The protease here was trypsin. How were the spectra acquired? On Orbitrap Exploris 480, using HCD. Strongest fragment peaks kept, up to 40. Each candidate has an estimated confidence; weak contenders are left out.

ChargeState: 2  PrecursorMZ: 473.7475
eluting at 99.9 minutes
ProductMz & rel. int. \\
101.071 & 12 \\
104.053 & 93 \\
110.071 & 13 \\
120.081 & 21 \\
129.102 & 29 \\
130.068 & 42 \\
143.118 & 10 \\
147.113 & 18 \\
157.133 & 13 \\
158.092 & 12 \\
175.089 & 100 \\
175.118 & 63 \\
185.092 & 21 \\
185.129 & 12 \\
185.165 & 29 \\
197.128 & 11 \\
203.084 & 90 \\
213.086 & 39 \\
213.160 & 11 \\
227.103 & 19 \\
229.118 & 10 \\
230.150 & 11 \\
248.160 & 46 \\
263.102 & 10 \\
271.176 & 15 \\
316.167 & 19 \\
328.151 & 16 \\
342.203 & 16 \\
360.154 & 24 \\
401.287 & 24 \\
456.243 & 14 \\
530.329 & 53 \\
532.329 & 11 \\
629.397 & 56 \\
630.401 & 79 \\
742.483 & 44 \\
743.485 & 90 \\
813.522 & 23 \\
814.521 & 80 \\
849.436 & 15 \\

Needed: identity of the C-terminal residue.
Lysine [K].

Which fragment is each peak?
- y1 +K, 147.113
- y2 +T, 248.160
- y7, 849.436
- b2 +PD, 213.086
- b3 +F, 360.154
- y1-18, 129.102
- y2-18, 230.150
- y4-18, 456.243
- y4-17^2, 229.118
- a2, 185.092
- imm. F, 120.081

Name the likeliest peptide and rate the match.
PDFLPETK (98%)

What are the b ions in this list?
b2 and b3.